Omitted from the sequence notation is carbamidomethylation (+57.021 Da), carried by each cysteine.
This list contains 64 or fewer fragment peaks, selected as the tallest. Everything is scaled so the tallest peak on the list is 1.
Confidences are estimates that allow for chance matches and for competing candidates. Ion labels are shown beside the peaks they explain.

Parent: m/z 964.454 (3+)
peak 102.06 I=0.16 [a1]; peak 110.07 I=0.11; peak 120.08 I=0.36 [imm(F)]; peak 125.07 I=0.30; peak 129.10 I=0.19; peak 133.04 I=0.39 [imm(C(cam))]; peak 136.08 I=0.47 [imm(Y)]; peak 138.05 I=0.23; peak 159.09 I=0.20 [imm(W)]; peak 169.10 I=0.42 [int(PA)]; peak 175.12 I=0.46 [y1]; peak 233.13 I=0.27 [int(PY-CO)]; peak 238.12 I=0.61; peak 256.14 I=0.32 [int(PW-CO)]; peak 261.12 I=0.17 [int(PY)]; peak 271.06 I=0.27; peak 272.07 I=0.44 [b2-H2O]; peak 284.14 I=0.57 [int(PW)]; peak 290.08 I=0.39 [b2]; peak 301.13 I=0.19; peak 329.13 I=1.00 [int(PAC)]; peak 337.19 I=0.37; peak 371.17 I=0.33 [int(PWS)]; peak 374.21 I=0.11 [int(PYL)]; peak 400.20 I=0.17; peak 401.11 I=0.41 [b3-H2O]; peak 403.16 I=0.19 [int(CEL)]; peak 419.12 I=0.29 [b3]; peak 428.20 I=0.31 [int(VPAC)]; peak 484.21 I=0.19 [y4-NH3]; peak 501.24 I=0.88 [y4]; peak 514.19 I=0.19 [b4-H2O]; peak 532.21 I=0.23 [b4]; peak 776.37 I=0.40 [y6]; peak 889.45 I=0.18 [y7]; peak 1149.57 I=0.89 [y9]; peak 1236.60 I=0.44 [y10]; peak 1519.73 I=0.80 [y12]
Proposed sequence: ECELINSVPACVPWSPYLFQPNDR (confidence 0.90)
Mods: only the fixed ones
Elemental formula: C129H191N33O39S2
Explained intensity: 83%
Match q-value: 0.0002
Protein: Complement factor I (Cfi, Q9WUW3)
Location: 464-487
Protein's organism: Rattus norvegicus
Observed mass: 2890.340 Da
Stretches of unproven order: E1-C2, I5-V12, P13-W14, P16-Y17, F19-Q20, P21-D23

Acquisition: The sample was obtained from Rattus norvegicus. Proteins were subjected to digestion with trypsin.